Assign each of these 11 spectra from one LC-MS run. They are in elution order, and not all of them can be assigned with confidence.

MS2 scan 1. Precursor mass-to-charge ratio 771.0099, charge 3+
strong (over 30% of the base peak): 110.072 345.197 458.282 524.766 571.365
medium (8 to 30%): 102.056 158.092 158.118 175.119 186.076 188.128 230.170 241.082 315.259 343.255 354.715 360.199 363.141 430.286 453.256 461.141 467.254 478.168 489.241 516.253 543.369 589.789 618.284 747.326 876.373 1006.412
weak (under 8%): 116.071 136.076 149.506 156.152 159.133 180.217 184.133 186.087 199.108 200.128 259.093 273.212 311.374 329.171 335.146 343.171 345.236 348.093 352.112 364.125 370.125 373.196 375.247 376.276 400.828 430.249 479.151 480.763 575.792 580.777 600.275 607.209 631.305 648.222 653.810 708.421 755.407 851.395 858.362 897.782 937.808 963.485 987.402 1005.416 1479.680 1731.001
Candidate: (+229.16)-DLIHD(-18.01)QDEEEEEEEGQR
Reliability: 80%
Runners-up: (+229.16)-DLIHDQD(-18.01)EEEEEEEGQR (prob. 5%)
Same sequence; the site is what is uncertain.
Annotated peaks under the best match: b(3) 571.37; immonium H 110.07; b(2) 458.28; b(1) 345.20; b(7)++ 524.77; y(3) 360.20; b(7)-NH3++ 516.25; y(1) 175.12; a(2) 430.29; int. HD(-18.01)QD 478.17; int. EE-H2O 241.08; a(3) 543.37; y(5) 618.28; y(6) 747.33; b(6)++ 467.25; b(4)++ 354.72; tag ion 230.17; y(7) 876.37; int. HD(-18.01)Q 363.14; immonium E 102.06; y(4) 489.24; y(1)-NH3 158.09; y(8) 1005.42; b(8)-NH3++ 580.78; int. GQ 186.09; y(8)-H2O 987.40; int. EE 259.09; y(5)-H2O 600.28; y(7)-H2O 858.36; b(9)++ 653.81; b(4) 708.42; y(3)-NH3 343.17

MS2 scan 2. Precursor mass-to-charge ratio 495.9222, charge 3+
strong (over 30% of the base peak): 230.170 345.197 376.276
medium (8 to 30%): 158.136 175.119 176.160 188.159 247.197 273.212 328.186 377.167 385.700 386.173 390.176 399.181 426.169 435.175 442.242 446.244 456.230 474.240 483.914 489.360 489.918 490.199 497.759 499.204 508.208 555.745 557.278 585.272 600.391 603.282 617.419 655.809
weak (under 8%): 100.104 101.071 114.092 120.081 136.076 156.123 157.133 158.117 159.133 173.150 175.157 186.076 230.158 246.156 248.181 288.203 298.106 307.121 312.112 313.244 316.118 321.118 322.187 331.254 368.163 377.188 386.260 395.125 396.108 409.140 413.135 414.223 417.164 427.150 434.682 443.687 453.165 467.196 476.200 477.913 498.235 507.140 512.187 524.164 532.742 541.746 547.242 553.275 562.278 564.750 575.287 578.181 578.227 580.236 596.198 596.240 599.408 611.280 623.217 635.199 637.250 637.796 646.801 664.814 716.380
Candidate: (+229.16)-DEEIDQLK(+229.16) and a calcium ion in place of two protons (+37.947 Da), position not fixed by the fragments
Reliability: 90%
Annotated peaks: tag ion 230.17; y(1) 376.28; b(1) 345.20; precursor-H2O+++ 489.92; y(5)++ 442.24; b(2) 474.24; y(2) 489.36; y(4)++ 385.70; b(3)-H2O 585.27; b(3) 603.28; b(2)-H2O 456.23; y(3)-NH3 600.39; y(3) 617.42; a(2) 446.24; int. ID(+37.95)QL 508.21; y(6)-H2O++ 497.76; a(3) 575.29; y(4)-NH3++ 377.19; y(7)-H2O++ 562.28; int. EID(+37.95)Q 524.16; int. ID(+37.95)Q 395.13; int. EID(+37.95) 396.11; immonium Q 101.07; y(3)-H2O 599.41

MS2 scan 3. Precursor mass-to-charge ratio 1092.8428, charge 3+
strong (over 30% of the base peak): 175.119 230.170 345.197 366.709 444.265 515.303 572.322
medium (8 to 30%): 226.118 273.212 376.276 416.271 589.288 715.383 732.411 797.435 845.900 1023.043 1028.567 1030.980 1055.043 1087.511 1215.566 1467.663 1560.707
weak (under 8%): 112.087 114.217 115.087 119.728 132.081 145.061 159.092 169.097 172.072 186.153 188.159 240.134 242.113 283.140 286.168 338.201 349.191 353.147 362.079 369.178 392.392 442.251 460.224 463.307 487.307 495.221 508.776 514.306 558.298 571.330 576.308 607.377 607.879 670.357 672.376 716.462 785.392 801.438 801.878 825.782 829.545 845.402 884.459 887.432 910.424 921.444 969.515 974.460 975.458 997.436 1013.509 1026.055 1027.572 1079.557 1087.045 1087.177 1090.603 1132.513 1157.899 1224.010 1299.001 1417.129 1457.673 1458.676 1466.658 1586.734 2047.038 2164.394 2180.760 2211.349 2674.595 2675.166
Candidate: (+229.16)-DVAGPQSESDLEESGPAAEWSGDGSGSLRR picked at isotope +1
Reliability: 75%
Annotated peaks: y(7)++ 366.71; b(1) 345.20; b(4) 572.32; tag ion 230.17; b(2) 444.27; y(1) 175.12; b(3) 515.30; y(7) 732.41; y(20)++ 1030.98; a(2) 416.27; b(6) 797.44; b(10) 1215.57; y(11)++ 589.29; y(7)-NH3 715.38; y(17)++ 13C 845.90; int. PQ 226.12; y(16)++ 801.88; y(17)++ 845.40; b(13) 1586.73; int. PA 169.10; b(8) 1013.51; b(7) 884.46; y(9)-NH3 887.43; a(3) 487.31; y(5)-NH3 571.33; immonium W 159.09; int. PAA 240.13; y(4)-NH3 514.31; immonium R-NH3 112.09; int. GPQ 283.14; y(6)++ 338.20; int. SG 145.06; int. PAAE 369.18; int. SGP 242.11; y(5)-NH3++ 286.17

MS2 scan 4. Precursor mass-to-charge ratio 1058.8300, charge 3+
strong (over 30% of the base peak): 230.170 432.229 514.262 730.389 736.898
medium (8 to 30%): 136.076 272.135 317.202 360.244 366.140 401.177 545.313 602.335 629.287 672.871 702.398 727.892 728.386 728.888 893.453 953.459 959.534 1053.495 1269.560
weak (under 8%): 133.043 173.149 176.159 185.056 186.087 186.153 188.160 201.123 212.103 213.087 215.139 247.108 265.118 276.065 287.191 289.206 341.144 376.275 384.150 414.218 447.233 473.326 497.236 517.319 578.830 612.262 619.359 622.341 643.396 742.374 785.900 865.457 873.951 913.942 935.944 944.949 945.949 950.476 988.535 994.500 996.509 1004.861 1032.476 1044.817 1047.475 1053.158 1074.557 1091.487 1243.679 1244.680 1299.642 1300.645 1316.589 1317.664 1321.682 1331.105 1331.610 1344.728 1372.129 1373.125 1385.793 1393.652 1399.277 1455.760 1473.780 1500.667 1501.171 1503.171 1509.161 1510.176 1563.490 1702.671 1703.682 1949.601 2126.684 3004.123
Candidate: (+229.16)-SDIGQYTC(+57.02)DC(+57.02)GTDQTSGK(+229.16)LDIED(-18.01)R
Reliability: 85%
Modifications: a TMT 6/10/11-plex tag on the N-terminus, carbamidomethylation on C8, carbamidomethylation on C10, a TMT 6/10/11-plex tag on K18 and dehydration on D23
Formula: C124[13C]8H210N34[15N]2O50S2
Error: +1.1 ppm
Stretches of unproven order: C8-D9, C10-D13, G17-K18
Annotated peaks: y(4) 514.26; b(2) 432.23; tag ion 230.17; b(5) 730.39; y(11)++ 736.90; y(11)-NH3++ 13C 728.89; b(3) 545.31; y(2) 272.14; y(11)-NH3++ 728.39; b(4) 602.34; b(9) 1269.56; b(1) 317.20; b(6) 893.45; y(15)++ 953.46; y(3) 401.18; y(11)-H2O++ 727.89; immonium Y 136.08; y(5) 629.29; y(10)++ 672.87; a(5) 702.40; y(8)++ 578.83; y(6) 742.37; b(2)-H2O 414.22; b(23)++ 13C 1501.17; y(15)-NH3++ 944.95; b(7) 994.50; b(20)++ 13C 1331.61; int. C(+57.02)D 276.07; a(6) 865.46; y(9) 13C 1244.68; a(1) 289.21; y(9) 1243.68; y(9)++ 622.34; y(10) 1344.73; y(22)++ 1372.13; precursor-NH3+++ 1053.16; y(4)-NH3 497.24; b(20)++ 1331.11; y(5)-NH3 612.26; b(13) 1702.67; immonium C(cam) 133.04; a(3) 517.32; y(11)-NH3 1455.76; int. YT 265.12; b(23)++ 1500.67; y(12)-NH3++ 785.90; y(3)-NH3 384.15; int. GK(+229.16)LD 643.40; int. GQ 186.09; int. YT-H2O 247.11

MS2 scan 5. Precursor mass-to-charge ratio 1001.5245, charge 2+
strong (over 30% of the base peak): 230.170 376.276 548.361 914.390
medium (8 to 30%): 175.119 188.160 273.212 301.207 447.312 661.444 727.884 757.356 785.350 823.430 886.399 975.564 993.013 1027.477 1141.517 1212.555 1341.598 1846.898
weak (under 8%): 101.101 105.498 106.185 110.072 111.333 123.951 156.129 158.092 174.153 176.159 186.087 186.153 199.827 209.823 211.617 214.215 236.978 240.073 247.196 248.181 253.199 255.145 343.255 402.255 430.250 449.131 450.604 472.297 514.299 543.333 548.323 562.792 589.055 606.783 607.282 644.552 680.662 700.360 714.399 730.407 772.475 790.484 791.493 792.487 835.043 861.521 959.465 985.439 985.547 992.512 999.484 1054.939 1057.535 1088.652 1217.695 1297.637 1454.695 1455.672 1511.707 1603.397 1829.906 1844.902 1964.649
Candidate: (+229.16)-AED(-18.01)EEEINAELTAK(+229.16)
Reliability: 70%
Runners-up: (+229.16)-AEDE(-18.01)EEINAELTAK(+229.16) (prob. 10%); (+229.16)-AEDEE(-18.01)EINAELTAK(+229.16) (prob. 10%)
Same sequence; the site is what is uncertain.
Annotated peaks under the best match: tag ion 230.17; y(1) 376.28; b(6) 914.39; y(3) 548.36; y(2) 447.31; b(1) 301.21; b(5) 785.35; y(4) 661.44; a(6) 886.40; b(10) 1341.60; b(8) 1141.52; a(5) 757.36; a(1) 273.21; precursor-NH3++ 993.01; y(7) 975.56; b(9) 1212.56; b(7) 1027.48; y(6) 861.52; a(2) 402.26; b(11) 1454.70; y(5)-H2O 772.48; precursor-H2O++ 992.51; a(7) 999.48; y(5) 790.48; b(2) 430.25; y(8) 1088.65; y(9) 1217.70; int. NA-CO 158.09; int. NA 186.09

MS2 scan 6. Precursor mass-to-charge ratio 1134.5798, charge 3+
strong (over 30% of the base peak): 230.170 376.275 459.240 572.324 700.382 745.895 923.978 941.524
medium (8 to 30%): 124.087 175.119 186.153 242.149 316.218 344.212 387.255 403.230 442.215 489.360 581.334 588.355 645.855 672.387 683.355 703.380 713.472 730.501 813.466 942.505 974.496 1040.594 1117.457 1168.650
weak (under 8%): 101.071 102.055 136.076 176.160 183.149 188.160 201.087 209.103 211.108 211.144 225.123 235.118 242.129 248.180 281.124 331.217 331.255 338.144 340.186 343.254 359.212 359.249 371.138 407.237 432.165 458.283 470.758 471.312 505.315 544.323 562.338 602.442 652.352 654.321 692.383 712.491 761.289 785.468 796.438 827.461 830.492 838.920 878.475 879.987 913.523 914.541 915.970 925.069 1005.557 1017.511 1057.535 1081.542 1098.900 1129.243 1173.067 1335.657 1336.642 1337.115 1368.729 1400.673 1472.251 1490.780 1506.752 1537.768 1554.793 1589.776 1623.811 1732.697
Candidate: (+229.16)-NDLQLQVQAEADGLADAEERC(+57.02)DQLIK(+229.16) picked at isotope +1
Reliability: 70%
Annotated peaks: b(2) 459.24; tag ion 230.17; y(1) 376.28; b(4) 700.38; b(6) 941.52; y(14)++ 923.98; y(10)++ 745.90; b(3) 572.32; y(2) 489.36; b(5) 813.47; y(4) 730.50; b(1) 344.21; y(8)++ 645.86; b(7) 1040.59; y(7)++ 581.33; b(2)-NH3 442.22; y(4)-NH3 713.47; a(4) 672.39; b(4)-NH3 683.36; int. LQ 242.15; a(1) 316.22; b(8) 1168.65; y(3) 602.44; immonium Q 101.07; y(10) 1490.78; y(6) 1005.56; b(5)-NH3 796.44; b(12)-NH3 1537.77; a(5) 785.47; b(12) 1554.79; int. RC(+57.02)D 432.17; y(4)-H2O 712.49; y(1)-NH3 359.25; y(17)++ 1081.54; int. AE 201.09; y(12)++ 838.92; immonium E 102.06; b(10) 1368.73; a(3) 544.32

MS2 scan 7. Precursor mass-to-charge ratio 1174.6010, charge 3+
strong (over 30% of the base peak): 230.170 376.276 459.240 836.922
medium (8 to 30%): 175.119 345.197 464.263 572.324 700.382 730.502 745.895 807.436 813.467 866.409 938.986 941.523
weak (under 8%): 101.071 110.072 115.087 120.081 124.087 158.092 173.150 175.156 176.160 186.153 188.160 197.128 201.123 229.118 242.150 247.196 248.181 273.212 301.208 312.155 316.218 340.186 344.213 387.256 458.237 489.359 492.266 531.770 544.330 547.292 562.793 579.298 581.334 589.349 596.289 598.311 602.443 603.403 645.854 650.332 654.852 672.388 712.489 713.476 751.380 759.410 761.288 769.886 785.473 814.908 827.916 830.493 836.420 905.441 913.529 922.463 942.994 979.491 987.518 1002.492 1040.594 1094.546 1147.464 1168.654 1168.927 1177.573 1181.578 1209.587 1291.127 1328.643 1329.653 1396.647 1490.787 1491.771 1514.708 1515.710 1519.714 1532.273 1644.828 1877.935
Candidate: (+229.16)-NDLQLQVQSETENLMDAEERC(+57.02)EGLIK(+229.16) picked at isotope +1
Reliability: 65%
Runners-up: (+229.16)-NDLQLQVQSETEN(+0.98)LMDAEERC(+57.02)EGLIK(+229.16) (prob. 25%)
The extra dalton could be deamidation or an isotope peak.
Annotated peaks under the best match: b(2) 459.24; tag ion 230.17; y(1) 376.28; b(4) 700.38; b(6) 941.52; b(3) 572.32; b(5) 813.47; y(2) 489.36; b(1) 344.21; b(7) 1040.59; a(4) 672.39; y(3) 602.44; a(1) 316.22; b(8) 1168.65; a(6) 913.53; a(3) 544.33; immonium Q 101.07; a(5) 785.47

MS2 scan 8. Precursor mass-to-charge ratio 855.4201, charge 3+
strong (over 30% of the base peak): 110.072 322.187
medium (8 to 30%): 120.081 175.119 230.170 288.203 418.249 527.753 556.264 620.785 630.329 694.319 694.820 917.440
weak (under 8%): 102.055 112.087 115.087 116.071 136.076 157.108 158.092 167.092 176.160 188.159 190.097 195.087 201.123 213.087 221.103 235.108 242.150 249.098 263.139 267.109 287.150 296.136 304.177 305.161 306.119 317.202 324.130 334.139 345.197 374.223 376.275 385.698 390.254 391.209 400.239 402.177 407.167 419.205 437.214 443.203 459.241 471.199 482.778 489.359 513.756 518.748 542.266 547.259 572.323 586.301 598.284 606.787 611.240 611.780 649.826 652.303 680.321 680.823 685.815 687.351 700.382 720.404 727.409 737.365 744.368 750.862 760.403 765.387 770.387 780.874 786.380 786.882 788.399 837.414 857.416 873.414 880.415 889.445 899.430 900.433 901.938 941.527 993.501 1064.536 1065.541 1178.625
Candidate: (+229.16)-STPDGTEHGEFLALDLGGTN(+0.98)FR
Reliability: 99%
Modifications: a TMT 6/10/11-plex tag on the N-terminus and deamidation on N20
Formula: C109[13C]4H171N28[15N]O39
Error: -0.3 ppm
Stretches of unproven order: P3-D4, G17-T19
Annotated peaks: y(2) 322.19; immonium H 110.07; b(10)++ 620.79; b(4) 630.33; b(7) 917.44; y(1) 175.12; b(11)++ 13C 694.82; b(2) 418.25; b(9)++ 556.26; immonium F 120.08; b(8)++ 527.75; tag ion 230.17; b(11)++ 694.32; y(2)-NH3 305.16; b(1) 317.20; int. HG 195.09; b(6) 788.40; y(7) 765.39; y(1)-NH3 158.09; int. EHG-H2O 306.12; a(7) 889.45; int. EHG 324.13; int. EH-H2O 249.10; int. EH 267.11; b(8)-H2O++ 518.75; b(5) 687.35; b(10)-H2O++ 611.78; b(6)-H2O 770.39; a(2) 390.25; b(15)++ 900.43; b(12)++ 750.86; b(7)-H2O 899.43; a(6) 760.40; b(9)-H2O++ 547.26; y(10) 13C 1065.54; immonium R-NH3 112.09; b(13)++ 13C 786.88; b(2)-H2O 400.24; y(6) 652.30; y(10) 1064.54; immonium E 102.06; int. HG-CO 167.09; y(2)-H2O 304.18; int. HGEF 471.20; b(13)++ 786.38; y(8) 880.42; y(3) 437.21; y(9) 993.50; y(3)-H2O 419.21; int. GEF 334.14; int. PD 213.09; y(1)-H2O 157.11

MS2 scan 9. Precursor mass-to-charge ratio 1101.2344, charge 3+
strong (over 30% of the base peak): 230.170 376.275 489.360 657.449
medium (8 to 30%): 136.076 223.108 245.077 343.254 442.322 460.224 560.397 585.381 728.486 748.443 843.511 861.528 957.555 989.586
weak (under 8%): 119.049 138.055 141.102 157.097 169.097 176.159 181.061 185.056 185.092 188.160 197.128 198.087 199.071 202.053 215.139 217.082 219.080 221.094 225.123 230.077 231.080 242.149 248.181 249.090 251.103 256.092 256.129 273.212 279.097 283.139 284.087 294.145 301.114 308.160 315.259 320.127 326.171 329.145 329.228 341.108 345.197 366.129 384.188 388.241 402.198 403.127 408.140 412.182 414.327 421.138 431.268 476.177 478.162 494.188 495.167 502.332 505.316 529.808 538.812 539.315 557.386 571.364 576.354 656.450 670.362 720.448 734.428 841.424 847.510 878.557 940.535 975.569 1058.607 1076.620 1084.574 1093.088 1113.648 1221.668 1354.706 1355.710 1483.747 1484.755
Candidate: (+229.16)-IVE(+14.02)YLQSYDEITAM(+15.99)TGDGVNDAPALK(+229.16)
Reliability: 90%
Modifications: a TMT 6/10/11-plex tag on the N-terminus, methylation on E3, oxidation on M14 and a TMT 6/10/11-plex tag on K26
Formula: C140[13C]8H235N31[15N]2O49S
Error: -0.8 ppm
Stretches of unproven order: Y8-D9, I11-D17, G18-V19
Annotated peaks: y(4) 657.45; y(1) 376.28; tag ion 230.17; y(2) 489.36; y(5) 728.49; b(4) 748.44; b(3) 585.38; b(5) 861.53; immonium Y 136.08; b(2) 442.32; b(6) 989.59; b(1) 343.25; y(7) 957.56; int. DE 245.08; y(6) 843.51; y(3) 560.40; int. SY-CO 223.11; b(7)-H2O 1058.61; int. SYD 366.13; a(1) 315.26; int. M(+15.99)T 249.09; int. YD 279.10; int. SY 251.10; int. IT-H2O 197.13; int. AP 169.10; int. M(+15.99)T-H2O 231.08; b(7) 1076.62; int. TAM(+15.99) 320.13; int. AM(+15.99) 219.08; int. YDE 408.14; int. ND 230.08; b(9) 13C 1355.71; b(10) 13C 1484.76; int. AP-CO 141.10; int. GV 157.10; b(9) 1354.71; y(9) 1113.65; int. LQ 242.15; int. IT 215.14; a(4) 720.45; int. NDA 301.11; int. QSYD 494.19; y(7)-NH3 940.54; b(10) 1483.75; a(3) 557.39; int. DE-CO 217.08; y(4)++ 329.23; b(8)-H2O 1221.67; a(2) 414.33; int. M(+15.99)TGD 421.14; int. M(+15.99)T-CO 221.09; int. VND 329.15

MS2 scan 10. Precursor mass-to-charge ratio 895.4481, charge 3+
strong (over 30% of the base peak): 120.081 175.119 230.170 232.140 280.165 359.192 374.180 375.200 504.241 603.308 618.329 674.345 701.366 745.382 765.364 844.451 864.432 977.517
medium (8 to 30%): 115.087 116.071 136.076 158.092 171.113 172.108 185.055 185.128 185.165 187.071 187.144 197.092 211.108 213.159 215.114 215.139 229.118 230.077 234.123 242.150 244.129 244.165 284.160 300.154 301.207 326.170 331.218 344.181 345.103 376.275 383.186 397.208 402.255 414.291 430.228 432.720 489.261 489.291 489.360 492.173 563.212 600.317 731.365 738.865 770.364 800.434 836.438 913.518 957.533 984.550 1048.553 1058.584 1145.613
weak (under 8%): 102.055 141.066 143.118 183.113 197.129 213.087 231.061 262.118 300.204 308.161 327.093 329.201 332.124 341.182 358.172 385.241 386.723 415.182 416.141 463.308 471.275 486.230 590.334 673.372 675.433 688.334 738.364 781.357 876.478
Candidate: (+229.16)-TASEM(+15.99)VLADDNFSTIVAAVEE(+14.02)GR
Reliability: 90%
Modifications: a TMT 6/10/11-plex tag on the N-terminus, oxidation on M5 and methylation on E21
Formula: C111[13C]4H187N28[15N]O42S
Error: +0.4 ppm
Stretches of unproven order: D9-F12
Annotated peaks: b(5) 765.36; b(6) 864.43; b(4) 618.33; y(8) 844.45; immonium F 120.08; y(7) 745.38; tag ion 230.17; y(4) 504.24; y(3) 375.20; y(6) 674.35; b(7) 977.52; b(5)-CH4SO 701.37; y(1) 175.12; y(5) 603.31; y(2) 232.14; b(6)-CH4SO 800.43; b(2) 402.26; y(2)-NH3 215.11; y(1)-NH3 158.09; b(7)-CH4SO 913.52; int. VE 229.12; int. DN 230.08; b(3) 489.29; b(8) 1048.55; b(1) 331.22; y(9) 957.53; int. VE-H2O 211.11; y(11) 1145.61; int. DDN 345.10; a(6) 836.44; int. LAD 300.15; int. AD 187.07; y(10) 1058.58; int. DDNF 492.17; int. VA 171.11; int. VL-CO 185.17; int. VL 213.16; int. VAA 242.15; int. TI 215.14; b(8)-CH4SO 984.55; b(4)-H2O 600.32; int. LA 185.13; int. TI-CO 187.14; int. NF-CO 234.12; int. DD 231.06; int. VA-CO 143.12; int. LADD 415.18; int. ADDN 416.14; b(3)-H2O 471.28; int. TI-H2O 197.13; y(4)-H2O 486.23; a(4) 590.33; int. NF 262.12; immonium E 102.06; y(3)-NH3 358.17

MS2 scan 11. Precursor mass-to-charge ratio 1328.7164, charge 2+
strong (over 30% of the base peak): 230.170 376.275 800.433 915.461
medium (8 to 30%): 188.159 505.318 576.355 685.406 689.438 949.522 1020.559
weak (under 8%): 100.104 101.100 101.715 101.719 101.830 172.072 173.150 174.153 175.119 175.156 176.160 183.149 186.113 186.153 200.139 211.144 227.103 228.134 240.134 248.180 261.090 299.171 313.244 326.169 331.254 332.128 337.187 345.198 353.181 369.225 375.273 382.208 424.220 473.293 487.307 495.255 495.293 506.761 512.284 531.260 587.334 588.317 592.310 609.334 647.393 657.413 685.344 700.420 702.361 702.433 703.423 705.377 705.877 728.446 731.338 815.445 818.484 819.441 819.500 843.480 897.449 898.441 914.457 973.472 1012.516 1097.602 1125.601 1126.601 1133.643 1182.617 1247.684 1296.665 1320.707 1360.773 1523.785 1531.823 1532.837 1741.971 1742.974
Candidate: (+229.16)-LNK(+100.02)DDPIGNINLAMEIAEK(+229.16)
Reliability: 90%
Modifications: a TMT 6/10/11-plex tag on the N-terminus, succinylation on K3 and a TMT 6/10/11-plex tag on K19
Formula: C110[13C]8H196N26[15N]2O38S
Error: -0.5 ppm
Stretches of unproven order: L1-K3
Annotated peaks: b(5) 915.46; tag ion 230.17; y(1) 376.28; b(4) 800.43; y(3) 576.36; y(2) 505.32; y(4) 689.44; y(6) 949.52; y(7) 1020.56; b(3) 685.41; y(5) 818.48; y(14) 13C 1742.97; a(3) 657.41; a(7) 1097.60; b(5)-NH3 898.44; int. PI-CO 183.15; b(7) 13C 1126.60; b(7) 1125.60; b(5)-H2O 897.45; int. NI 228.13; y(9) 1247.68; b(10)++ 13C 705.88; b(9) 1296.67; y(2)-H2O 487.31; y(14) 1741.97; b(10)++ 705.38; int. PIGN 382.21; b(6) 1012.52; int. NLA 299.17; y(8) 1133.64; int. PI 211.14; int. GN 172.07; int. PIGNI 495.29; int. NI-CO 200.14; b(8) 1182.62; y(10) 1360.77; int. ME 261.09; b(11) 1523.79; int. PIGNIN 609.33; int. DPI 326.17; int. AME 332.13; y(12) 1531.82

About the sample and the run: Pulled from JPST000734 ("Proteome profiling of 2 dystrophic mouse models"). Sample from Mus musculus. Proteome profiling of tibialis anterior muscle from wild-type C57BL/6 mice and two dystrophin-deficient Duchenne muscular dystrophy models (mdx and mdx52) at three ages, with three mice per group. Each age was analysed as one TMT10 set containing all three genotypes, then fractionated by peptide isoelectric focusing. The sample: strain: C57BL/6 background; material: tibialis anterior muscle; health: mixed: healthy and Duchenne muscular dystrophy models; time: 16 weeks of age; multiplexed genotypes: wild type, mdx, mdx52 (3 mice each); fraction: IEF fraction 08. Peptides were produced with trypsin as the protease. MS2 spectra: HCD, acquired on Q Exactive.